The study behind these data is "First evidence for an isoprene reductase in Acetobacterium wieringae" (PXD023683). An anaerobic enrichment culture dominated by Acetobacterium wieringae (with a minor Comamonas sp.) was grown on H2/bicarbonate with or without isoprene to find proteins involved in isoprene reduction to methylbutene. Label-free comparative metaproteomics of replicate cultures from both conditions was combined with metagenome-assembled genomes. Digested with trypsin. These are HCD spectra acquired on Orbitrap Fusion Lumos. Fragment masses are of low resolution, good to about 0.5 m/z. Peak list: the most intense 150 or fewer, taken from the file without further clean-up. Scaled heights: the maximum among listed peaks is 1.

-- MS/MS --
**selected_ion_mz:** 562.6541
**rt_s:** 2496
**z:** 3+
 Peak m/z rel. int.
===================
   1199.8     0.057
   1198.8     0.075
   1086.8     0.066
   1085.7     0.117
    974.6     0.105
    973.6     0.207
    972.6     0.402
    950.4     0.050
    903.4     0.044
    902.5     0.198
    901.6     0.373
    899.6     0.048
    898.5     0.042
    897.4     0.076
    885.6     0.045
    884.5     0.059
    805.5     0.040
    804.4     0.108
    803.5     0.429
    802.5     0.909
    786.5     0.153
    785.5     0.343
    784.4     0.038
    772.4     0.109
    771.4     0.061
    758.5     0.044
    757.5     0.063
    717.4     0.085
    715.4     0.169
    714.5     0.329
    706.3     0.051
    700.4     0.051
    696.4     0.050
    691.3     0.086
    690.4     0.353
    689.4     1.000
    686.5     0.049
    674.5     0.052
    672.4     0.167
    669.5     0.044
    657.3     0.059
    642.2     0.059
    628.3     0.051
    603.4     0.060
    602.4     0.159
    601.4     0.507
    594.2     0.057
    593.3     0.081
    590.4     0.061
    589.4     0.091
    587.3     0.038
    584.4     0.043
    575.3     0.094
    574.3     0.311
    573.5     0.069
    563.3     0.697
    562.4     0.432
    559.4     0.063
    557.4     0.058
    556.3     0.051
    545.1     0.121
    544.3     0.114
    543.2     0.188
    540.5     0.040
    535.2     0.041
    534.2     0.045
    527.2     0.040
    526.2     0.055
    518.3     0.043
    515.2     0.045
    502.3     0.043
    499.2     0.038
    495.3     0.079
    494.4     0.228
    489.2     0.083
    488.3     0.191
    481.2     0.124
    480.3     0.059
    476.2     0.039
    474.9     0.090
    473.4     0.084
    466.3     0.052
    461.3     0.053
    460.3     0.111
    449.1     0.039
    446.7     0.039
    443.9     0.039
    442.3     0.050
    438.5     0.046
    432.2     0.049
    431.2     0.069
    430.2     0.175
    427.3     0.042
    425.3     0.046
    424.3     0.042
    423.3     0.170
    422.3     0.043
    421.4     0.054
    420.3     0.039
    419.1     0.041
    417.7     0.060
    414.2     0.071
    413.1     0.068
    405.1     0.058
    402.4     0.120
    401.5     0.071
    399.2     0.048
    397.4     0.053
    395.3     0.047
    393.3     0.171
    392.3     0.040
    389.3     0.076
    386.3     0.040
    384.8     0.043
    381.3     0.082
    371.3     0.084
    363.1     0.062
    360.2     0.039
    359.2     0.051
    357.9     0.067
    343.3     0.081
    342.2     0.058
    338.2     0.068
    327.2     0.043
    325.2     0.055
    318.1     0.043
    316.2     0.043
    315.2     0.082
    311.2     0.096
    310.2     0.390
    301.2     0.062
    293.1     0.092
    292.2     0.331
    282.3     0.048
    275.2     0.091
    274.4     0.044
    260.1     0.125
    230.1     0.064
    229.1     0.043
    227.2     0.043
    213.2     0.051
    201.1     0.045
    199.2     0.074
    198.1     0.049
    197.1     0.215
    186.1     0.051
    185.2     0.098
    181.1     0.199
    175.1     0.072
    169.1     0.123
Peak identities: 689.4 y6; 802.5 y7; 601.4 b5; 803.5 y7 M+1; 972.6 y9; 901.6 y8; 690.4 y6 M+1; 785.5 b7; 292.2 b2; 714.5 b6; 574.3 y5; 973.6 y9 M+1; 902.5 y8 M+1; 488.3 b4; 543.2 y10^2; 715.4 b6 M+1; 672.4 y6-NH3; 602.4 b5 M+1; 786.5 b7 M+1; 260.1 y2; 1085.7 y10; 460.3 y4; 575.3 y5 M+1; 275.2 b2-NH3; 371.3 y3-H2O or b3-H2O; 489.2 b4 M+1; 1198.8 y11; 1086.8 y10 M+1; 1199.8 y11 M+1; 696.4 b6-H2O; 584.4 b5-NH3
Candidate: YQPVIIAVIDNAEIK (near certain)
Modified residues: none | Error: +0.3 ppm | Explained intensity: 45% | Bonds covered: 10 of 14 | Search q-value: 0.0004